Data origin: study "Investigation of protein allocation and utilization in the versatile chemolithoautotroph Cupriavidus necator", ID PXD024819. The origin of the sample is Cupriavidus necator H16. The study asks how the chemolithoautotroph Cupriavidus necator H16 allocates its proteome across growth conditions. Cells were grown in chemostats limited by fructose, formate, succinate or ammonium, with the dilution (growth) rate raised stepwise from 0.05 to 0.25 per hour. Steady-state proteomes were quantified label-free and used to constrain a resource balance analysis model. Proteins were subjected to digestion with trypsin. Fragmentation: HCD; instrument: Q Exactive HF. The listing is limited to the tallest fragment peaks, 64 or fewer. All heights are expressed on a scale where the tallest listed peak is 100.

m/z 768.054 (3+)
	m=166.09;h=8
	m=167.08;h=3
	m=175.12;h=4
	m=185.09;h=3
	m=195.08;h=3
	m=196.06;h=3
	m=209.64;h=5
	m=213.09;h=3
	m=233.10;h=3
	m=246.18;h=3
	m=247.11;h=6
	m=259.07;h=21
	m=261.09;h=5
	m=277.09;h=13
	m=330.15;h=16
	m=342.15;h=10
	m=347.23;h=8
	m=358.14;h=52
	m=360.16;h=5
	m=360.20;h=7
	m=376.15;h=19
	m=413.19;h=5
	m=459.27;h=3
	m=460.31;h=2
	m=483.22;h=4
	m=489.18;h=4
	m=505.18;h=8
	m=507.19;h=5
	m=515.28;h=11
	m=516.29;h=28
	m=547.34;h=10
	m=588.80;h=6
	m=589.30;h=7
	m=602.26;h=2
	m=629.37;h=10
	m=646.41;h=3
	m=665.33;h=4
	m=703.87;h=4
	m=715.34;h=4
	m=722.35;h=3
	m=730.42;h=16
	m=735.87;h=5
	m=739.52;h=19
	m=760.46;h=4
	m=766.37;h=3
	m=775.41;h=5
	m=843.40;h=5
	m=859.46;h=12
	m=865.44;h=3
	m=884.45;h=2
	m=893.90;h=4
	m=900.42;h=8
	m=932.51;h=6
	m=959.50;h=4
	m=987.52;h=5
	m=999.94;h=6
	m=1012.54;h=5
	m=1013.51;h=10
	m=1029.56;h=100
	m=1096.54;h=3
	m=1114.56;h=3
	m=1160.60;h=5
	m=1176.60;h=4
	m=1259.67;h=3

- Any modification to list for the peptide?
  Yes, the peptide carries deamidation on N1.

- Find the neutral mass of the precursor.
  First m/z − 1.00728, then × 3: 2301.140 Da.

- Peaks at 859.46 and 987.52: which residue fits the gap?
  That is a gap of 128.06, so it matches glutamine (Q) (residue mass 128.06).

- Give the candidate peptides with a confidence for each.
  * N(deam)SVYHLQGITSNQETIGVANR - 95%

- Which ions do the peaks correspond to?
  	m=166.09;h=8 [?]
	m=167.08;h=3 [?]
	m=175.12;h=4 [y1]
	m=185.09;h=3 [?]
	m=195.08;h=3 [?]
	m=196.06;h=3 [?]
	m=209.64;h=5 [?]
	m=213.09;h=3 [?]
	m=233.10;h=3 [?]
	m=246.18;h=3 [?]
	m=247.11;h=6 [?]
	m=259.07;h=21 [?]
	m=261.09;h=5 [?]
	m=277.09;h=13 [?]
	m=330.15;h=16 [?]
	m=342.15;h=10 [?]
	m=347.23;h=8 [?]
	m=358.14;h=52 [?]
	m=360.16;h=5 [?]
	m=360.20;h=7 [y3]
	m=376.15;h=19 [?]
	m=413.19;h=5 [?]
	m=459.27;h=3 [y4]
	m=460.31;h=2 [?]
	m=483.22;h=4 [?]
	m=489.18;h=4 [?]
	m=505.18;h=8 [?]
	m=507.19;h=5 [?]
	m=515.28;h=11 [?]
	m=516.29;h=28 [y5]
	m=547.34;h=10 [?]
	m=588.80;h=6 [?]
	m=589.30;h=7 [?]
	m=602.26;h=2 [b5]
	m=629.37;h=10 [y6]
	m=646.41;h=3 [?]
	m=665.33;h=4 [?]
	m=703.87;h=4 [?]
	m=715.34;h=4 [b6]
	m=722.35;h=3 [b13++]
	m=730.42;h=16 [y7]
	m=735.87;h=5 [?]
	m=739.52;h=19 [?]
	m=760.46;h=4 [?]
	m=766.37;h=3 [?]
	m=775.41;h=5 [?]
	m=843.40;h=5 [b7]
	m=859.46;h=12 [y8]
	m=865.44;h=3 [?]
	m=884.45;h=2 [?]
	m=893.90;h=4 [?]
	m=900.42;h=8 [b8]
	m=932.51;h=6 [?]
	m=959.50;h=4 [?]
	m=987.52;h=5 [y9]
	m=999.94;h=6 [?]
	m=1012.54;h=5 [?]
	m=1013.51;h=10 [b9]
	m=1029.56;h=100 [?]
	m=1096.54;h=3 [b10-H2O]
	m=1114.56;h=3 [b10]
	m=1160.60;h=5 [?]
	m=1176.60;h=4 [?]
	m=1259.67;h=3 [?]

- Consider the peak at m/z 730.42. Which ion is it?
  That's y7 at m/z 730.42, in other words the last 7 residues (TIGVANR), charge 1+.